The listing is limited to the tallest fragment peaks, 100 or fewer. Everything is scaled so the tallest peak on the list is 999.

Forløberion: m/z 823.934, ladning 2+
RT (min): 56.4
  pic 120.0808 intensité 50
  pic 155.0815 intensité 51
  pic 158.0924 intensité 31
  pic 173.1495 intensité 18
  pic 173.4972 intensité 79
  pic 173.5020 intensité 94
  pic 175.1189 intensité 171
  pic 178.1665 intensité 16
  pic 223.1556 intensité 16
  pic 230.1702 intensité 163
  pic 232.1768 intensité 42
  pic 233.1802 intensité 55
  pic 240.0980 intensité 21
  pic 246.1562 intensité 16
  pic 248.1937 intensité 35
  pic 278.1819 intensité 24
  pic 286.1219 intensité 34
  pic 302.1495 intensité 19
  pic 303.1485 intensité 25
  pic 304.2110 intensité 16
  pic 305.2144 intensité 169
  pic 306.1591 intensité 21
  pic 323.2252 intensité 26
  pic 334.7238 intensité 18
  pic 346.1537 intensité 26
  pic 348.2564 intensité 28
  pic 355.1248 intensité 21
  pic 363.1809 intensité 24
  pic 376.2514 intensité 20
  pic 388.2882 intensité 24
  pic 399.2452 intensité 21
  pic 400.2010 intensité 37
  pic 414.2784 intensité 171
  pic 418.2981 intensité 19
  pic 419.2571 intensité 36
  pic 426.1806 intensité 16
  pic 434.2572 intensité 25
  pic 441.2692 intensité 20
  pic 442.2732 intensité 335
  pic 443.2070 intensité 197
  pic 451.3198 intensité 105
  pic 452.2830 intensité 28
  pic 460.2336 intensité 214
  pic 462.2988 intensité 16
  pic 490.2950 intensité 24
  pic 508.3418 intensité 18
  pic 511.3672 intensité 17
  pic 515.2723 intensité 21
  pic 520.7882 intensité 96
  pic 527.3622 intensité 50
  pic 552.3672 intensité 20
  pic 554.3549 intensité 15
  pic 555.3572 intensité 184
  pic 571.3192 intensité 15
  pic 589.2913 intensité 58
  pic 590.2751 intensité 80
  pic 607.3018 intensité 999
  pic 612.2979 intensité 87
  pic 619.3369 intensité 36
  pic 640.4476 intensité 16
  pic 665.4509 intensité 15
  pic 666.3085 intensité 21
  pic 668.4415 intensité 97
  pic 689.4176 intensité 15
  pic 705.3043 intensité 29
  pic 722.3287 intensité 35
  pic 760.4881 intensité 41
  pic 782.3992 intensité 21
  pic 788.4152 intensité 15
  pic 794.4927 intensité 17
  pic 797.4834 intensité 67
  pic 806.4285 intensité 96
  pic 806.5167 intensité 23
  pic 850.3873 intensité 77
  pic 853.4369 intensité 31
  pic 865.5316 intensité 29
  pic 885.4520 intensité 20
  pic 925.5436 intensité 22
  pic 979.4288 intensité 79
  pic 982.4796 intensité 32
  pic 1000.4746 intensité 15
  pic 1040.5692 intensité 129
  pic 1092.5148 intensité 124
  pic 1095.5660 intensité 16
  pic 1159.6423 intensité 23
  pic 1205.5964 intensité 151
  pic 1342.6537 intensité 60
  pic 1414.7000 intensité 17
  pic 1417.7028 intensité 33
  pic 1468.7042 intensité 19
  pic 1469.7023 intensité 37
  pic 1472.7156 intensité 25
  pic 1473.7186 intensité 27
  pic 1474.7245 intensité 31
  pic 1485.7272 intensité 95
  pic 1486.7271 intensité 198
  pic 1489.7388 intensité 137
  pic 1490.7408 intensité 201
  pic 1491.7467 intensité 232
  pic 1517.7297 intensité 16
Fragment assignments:
  175.12 y_1 +R
  306.16 y_2 +M
  363.18 y_3 +G
  460.23 y_4 +P
  607.30 y_5 +F
  722.33 y_6 +D
  850.39 y_7 +Q
  979.43 y_8 +E
  1092.51 y_9 +I
  1205.60 y_10 +L
  442.27 b_1 +[TMTpro]-H
  555.36 b_2 +L
  668.44 b_3 +I
  797.48 b_4 +E
  925.54 b_5 +Q
  1040.57 b_6 +D
  520.79 b_6++
  158.09 y_1-NH3
  346.15 y_3-NH3
  443.21 y_4-NH3
  590.28 y_5-NH3
  705.30 y_6-NH3
  414.28 a_1
  527.36 a_2
  640.45 a_3
  155.08 int. PG
  286.12 int. PGM
  302.15 int. FPG
  120.08 imm(F)
  305.21 whole tag
Matches:
1) [TMTpro]-HLIEQDFPGMR | 99%
Theoretical neutral mass: 1645.8571 Da
Matched intensity: 56%
Bonds covered: 10 of 10
Source protein: EH domain-containing protein 1 (Ehd1, Q641Z6)
Protein positions: 77-87
Species: Rattus norvegicus
Residues the ladder does not order: none

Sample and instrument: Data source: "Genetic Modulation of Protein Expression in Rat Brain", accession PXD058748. Origin (species): Rattus norvegicus. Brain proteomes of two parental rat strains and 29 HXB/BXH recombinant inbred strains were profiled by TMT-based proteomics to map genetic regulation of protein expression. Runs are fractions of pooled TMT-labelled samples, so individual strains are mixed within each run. The sample: material: whole brain. The protein sample was treated with trypsin for digestion. Fragment spectra were generated by HCD and measured on Orbitrap Fusion.